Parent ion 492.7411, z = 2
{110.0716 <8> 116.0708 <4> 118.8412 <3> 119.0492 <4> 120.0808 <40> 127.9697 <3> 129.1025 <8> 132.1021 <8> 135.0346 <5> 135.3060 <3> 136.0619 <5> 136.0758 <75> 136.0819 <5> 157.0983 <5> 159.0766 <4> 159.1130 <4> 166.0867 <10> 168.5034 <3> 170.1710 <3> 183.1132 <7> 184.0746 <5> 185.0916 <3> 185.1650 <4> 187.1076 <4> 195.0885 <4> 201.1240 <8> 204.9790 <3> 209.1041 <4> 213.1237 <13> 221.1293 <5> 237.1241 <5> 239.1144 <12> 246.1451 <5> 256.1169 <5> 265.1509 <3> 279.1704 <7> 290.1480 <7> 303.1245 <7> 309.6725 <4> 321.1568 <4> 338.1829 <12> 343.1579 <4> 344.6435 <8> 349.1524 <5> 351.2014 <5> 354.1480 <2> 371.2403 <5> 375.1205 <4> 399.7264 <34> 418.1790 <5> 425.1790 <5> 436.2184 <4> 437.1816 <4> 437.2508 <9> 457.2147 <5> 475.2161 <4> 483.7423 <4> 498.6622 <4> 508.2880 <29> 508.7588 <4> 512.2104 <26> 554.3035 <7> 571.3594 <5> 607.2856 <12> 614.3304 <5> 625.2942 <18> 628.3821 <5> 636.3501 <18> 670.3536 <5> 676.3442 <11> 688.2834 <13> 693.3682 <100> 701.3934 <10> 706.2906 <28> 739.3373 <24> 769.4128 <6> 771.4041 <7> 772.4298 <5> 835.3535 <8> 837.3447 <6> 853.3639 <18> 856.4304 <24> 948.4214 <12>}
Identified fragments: [(110.0716, "imm. H"), (132.1021, "y1"), (239.1144, "b2"), (246.1451, "y2"), (343.1579, "y3-NH3"), (425.1790, "b4"), (512.2104, "b5"), (607.2856, "b6-H2O"), (625.2942, "b6"), (739.3373, "b7")]
Proposed sequence: THADSLNNL
ID confidence: 99%
Formula: C40H65N13O16
Calculated monoisotopic mass: 983.4672 Da
Bond coverage: 6 of 8
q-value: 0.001
Neutral mass: 983.468 Da
Probable co-eluting peptide: GAYGQAVRY (2+), giving y2 338.1829, b4 349.1524, y3 437.2508, y4 508.2880, y5 636.3501, y6 693.3682, y7 856.4304

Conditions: Sample species: Homo sapiens. The sample: material: primary tumor tissue (colon); clinical group: colorectal adenocarcinoma; extract: HLA class I peptides (W6/32 immunoprecipitation). The peptides were analyzed without enzymatic digestion. Spectra from Orbitrap Ascend.